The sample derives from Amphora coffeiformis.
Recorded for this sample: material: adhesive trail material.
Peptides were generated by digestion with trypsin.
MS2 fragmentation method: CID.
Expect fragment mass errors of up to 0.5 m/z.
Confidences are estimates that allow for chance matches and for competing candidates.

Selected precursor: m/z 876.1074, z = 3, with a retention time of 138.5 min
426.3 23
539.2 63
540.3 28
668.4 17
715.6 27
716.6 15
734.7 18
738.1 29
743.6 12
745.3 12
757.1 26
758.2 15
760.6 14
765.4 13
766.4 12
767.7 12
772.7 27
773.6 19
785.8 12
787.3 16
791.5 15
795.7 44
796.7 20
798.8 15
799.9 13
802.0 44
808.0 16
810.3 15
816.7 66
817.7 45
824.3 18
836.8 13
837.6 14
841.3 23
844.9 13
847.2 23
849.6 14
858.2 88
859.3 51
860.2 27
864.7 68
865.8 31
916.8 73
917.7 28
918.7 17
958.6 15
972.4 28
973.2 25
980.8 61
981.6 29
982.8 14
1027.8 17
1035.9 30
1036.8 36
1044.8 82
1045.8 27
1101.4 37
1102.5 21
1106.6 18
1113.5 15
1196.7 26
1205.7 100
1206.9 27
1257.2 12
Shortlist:
  QISNLQ(-nh3)QSISDAEQRGENALKDAK, probability 0.20
  QISNLQQ(-nh3)SISDAEQRGENALKDAK, probability 0.05
  QISN(-nh3)LQQSISDAEQRGENALKDAK, probability 0.05
  Q(-nh3)ISNLQQSISDAEQRGENALKDAK, probability 0.05
Peak annotations (best match):
- b4-NH3, 426.3
- y13(2+), 715.6
- y15(2+), 816.7
- b15(2+), 841.3
- y17(2+), 916.8
- y18(2+), 980.8
- y19(2+), 1035.9
- y10, 1101.4
- y10 iso1, 1102.5